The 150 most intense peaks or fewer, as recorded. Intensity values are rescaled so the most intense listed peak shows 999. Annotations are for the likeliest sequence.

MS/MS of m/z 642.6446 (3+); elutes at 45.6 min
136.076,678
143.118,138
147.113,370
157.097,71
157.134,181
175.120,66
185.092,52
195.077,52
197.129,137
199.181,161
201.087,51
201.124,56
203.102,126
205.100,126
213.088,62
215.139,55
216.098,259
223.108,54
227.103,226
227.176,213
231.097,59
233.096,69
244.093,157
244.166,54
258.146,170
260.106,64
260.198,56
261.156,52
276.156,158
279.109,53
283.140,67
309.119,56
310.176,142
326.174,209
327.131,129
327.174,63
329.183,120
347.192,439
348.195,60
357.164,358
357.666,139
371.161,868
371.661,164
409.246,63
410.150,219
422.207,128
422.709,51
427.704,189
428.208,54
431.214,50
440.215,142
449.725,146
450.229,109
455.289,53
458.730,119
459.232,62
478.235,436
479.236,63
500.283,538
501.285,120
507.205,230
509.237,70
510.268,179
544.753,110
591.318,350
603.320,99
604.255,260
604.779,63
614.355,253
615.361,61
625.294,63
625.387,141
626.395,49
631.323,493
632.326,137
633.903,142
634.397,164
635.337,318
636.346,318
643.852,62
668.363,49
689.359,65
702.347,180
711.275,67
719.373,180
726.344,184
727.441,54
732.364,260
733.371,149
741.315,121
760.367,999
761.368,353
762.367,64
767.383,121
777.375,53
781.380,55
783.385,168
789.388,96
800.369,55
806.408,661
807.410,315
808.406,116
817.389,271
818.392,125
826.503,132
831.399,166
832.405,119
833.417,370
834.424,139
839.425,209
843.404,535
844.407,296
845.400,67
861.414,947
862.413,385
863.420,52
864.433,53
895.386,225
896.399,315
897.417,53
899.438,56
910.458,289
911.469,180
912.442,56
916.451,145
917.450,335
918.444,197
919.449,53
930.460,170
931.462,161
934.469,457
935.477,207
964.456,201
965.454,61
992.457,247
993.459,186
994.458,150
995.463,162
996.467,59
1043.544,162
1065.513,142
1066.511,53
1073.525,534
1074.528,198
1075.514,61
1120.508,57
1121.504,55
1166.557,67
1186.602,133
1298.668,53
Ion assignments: 147.113 is y1, 276.156 is y2, 347.192 is y3, 478.235 is y4, 591.318 is y5, 719.373 is y6, 806.408 is y7, 934.469 is y8, 1065.513 is y9, 1166.557 is y10, 500.283 is b4, 631.323 is b5, 760.367 is b6, 861.414 is b7, 431.214 is b7++, 992.457 is b8, 1120.508 is b9, 258.146 is y2-H2O, 329.183 is y3-H2O, 702.347 is y6-NH3, 789.388 is y7-NH3, 916.451 is y8-H2O, 458.730 is y8-H2O++, 843.404 is b7-H2O, 422.207 is b7-H2O++, 833.417 is a7, 964.456 is a8, 197.129 is internal LT-H2O, 201.087 is internal AE, 203.102 is internal TE-CO, 205.100 is internal TM-CO, 213.088 is internal TE-H2O, 215.139 is internal LT, 216.098 is internal QS, 231.097 is internal TE, 233.096 is internal TM, 260.106 is internal MQ, 348.195 is y3 13C, 422.709 is b7-H2O++ 13C, 459.232 is y8-H2O++ 13C, 479.236 is y4 13C, 501.285 is b4 13C, 632.326 is b5 13C, 761.368 is b6 13C, 762.367 is b6 13C2, 807.410 is y7 13C, 808.406 is y7 13C2, 834.424 is a7 13C, 844.407 is b7-H2O 13C, 862.413 is b7 13C, 863.420 is b7 13C2, 935.477 is y8 13C, 965.454 is a8 13C, 993.459 is b8 13C, 994.458 is b8 13C2, 995.463 is b8 13C3, 1066.511 is y9 13C, 1121.504 is b9 13C
Putative peptide: RLTEMETMQSQLMAEK [very high]
Precursor mass error: +3.3 ppm; Bonds covered: 12 of 15; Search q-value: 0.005; Protein match: Myosin-9 (Myh9, Q8VDD5); Residues: 867-882; Organism: Mus musculus; Precursor neutral mass: 1924.912 Da; Specificity: one end was not made by the enzyme

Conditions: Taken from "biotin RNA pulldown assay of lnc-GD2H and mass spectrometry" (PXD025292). The biological material was derived from Mus musculus. Experimental condition: strain: C2C12; material: myoblast cell protein extract; treatment: biotinylated lnc-GD2H RNA pulldown; extract: streptavidin RNA pulldown, excised gel band. The protease here was trypsin. Run on Q Exactive.